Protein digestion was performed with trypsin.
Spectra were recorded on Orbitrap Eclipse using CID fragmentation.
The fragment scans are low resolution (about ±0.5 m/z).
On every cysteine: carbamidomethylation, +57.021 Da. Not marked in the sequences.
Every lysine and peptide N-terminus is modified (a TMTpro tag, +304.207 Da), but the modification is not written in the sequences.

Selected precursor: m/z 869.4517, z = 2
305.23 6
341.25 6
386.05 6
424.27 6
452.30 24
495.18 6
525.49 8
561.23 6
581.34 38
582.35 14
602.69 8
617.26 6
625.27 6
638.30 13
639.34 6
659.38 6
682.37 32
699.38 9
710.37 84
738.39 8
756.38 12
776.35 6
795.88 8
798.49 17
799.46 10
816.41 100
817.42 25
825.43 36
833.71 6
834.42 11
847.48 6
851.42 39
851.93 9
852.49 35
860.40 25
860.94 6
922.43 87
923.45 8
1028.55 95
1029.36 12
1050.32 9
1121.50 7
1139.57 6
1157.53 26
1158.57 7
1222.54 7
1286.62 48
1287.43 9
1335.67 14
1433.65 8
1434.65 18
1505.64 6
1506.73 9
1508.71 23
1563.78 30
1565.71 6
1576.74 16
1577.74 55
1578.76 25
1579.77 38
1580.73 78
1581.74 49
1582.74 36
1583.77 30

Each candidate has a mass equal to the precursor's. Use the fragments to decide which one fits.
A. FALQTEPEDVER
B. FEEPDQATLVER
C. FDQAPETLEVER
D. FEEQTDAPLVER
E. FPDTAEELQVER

Answer: B, FEEPDQATLVER.

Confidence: 99%
Ions assigned:
816.41 → y7
1028.55 → y9
922.43 → b5
710.37 → b3
1286.62 → y11
581.34 → b2
682.37 → a3
1563.78 → b11
1157.53 → y10
817.42 → y7 M+1
860.40 → prec-H2O 2+
452.30 → b1
1434.65 → b10
798.49 → y7-H2O
1335.67 → b9
582.35 → b2 M+1
1029.36 → y9 M+1
1287.43 → y11 M+1
923.45 → b5 M+1
1121.50 → b7
1158.57 → y10 M+1
1222.54 → b8
424.27 → a1
617.26 → y5
1139.57 → y10-H2O